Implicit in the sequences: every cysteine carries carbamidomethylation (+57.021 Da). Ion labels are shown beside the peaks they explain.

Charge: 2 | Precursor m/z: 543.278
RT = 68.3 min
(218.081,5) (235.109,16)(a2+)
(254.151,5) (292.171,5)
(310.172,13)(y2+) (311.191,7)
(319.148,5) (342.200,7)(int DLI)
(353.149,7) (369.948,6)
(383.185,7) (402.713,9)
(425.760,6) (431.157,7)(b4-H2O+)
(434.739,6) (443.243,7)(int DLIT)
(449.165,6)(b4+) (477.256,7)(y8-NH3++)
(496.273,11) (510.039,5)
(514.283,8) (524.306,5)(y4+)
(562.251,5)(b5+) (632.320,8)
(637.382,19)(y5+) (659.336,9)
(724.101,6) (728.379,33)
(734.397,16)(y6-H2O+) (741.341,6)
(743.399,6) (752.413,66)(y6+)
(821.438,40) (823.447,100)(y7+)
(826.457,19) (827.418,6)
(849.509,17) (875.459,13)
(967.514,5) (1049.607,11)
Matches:
* DFADLITYK: 99%
Mods: none
Calculated monoisotopic mass: 1084.5441 Da
Share of listed intensity explained: 50%
Stretches of unproven order: D1-F2, I6-T7, Y8-K9

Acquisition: Proteins were cut into peptides with trypsin. Acquired on timsTOF Pro.